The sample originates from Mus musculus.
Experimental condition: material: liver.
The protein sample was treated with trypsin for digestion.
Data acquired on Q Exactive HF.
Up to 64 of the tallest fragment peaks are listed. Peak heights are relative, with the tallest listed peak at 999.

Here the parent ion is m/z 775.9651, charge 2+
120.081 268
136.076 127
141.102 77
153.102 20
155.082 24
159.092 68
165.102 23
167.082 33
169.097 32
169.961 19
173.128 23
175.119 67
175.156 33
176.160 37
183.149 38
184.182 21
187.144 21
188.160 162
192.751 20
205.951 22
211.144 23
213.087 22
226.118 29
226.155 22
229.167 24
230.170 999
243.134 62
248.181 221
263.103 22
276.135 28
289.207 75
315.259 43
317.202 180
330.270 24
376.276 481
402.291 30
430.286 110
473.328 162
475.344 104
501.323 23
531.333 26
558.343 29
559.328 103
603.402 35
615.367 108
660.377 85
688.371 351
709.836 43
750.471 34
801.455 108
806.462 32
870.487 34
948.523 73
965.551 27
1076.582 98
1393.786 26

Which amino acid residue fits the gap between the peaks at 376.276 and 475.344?
A residue mass of 99.068, that of valine (V), matches the observed gap of 99.068.

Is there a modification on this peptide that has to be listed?
Yes - a TMT 6/10/11-plex tag on the N-terminus and a TMT 6/10/11-plex tag on K9.

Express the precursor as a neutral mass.
1549.916 Da, which is the difference m/z − 1.00728 multiplied by 2.

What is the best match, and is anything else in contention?
1. [+229.1629]-SLEELFQVK[+229.1629] (0.99)

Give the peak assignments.
Imm-F: 120.081
intact tag: 230.170
int LE: 243.134
int FQ: 276.135
a1: 289.207
b1: 317.202
y1: 376.276
a2: 402.291
b2: 430.286
y2: 475.344
a3: 531.333
b3: 559.328
y3: 603.402
a4: 660.377
b4: 688.371
y4: 750.471
b5: 801.455
b6: 948.523
b7: 1076.582

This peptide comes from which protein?
Cingulin-like protein 1 (Cgnl1, Q6AW69), residues 678 to 686.

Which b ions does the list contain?
b1, b2, b3, b4, b5, b6 and b7.

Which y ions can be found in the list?
y1, y2, y3 and y4.

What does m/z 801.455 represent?
Ion: b5. m/z: 801.455. Corresponds to the first 5 residues (SLEEL), charge 1+.